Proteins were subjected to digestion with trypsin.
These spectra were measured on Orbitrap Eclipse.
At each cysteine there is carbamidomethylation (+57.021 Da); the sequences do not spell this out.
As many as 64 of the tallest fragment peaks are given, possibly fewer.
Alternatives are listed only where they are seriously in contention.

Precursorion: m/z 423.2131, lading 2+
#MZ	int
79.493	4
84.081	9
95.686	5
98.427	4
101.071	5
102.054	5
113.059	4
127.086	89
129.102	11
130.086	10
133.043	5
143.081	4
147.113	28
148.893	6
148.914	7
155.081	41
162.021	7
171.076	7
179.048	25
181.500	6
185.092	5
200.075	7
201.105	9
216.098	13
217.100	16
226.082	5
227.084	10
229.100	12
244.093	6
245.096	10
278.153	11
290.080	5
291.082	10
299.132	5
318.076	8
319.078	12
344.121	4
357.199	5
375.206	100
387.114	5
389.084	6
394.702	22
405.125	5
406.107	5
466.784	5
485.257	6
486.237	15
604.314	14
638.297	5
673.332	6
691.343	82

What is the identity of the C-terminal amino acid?
The residue is lysine (K).

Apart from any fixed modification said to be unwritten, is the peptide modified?
None.

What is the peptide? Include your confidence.
GPSTQPMK
Est. probability: 99%

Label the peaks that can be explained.
84.081 -> immonium K-NH3; 101.071 -> immonium Q; 127.086 -> a2; 129.102 -> y1-H2O; 130.086 -> y1-NH3; 147.113 -> y1; 155.081 -> b2; 185.092 -> internal PS; 201.105 -> internal PM-CO; 229.100 -> internal PM; 278.153 -> y2; 375.206 -> y3; 394.702 -> y7^2; 485.257 -> y4-H2O; 486.237 -> y4-NH3; 604.314 -> y5; 673.332 -> y6-H2O; 691.343 -> y6

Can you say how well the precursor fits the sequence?
The deviation from the calculated m/z of 423.2129 is +0.4 ppm.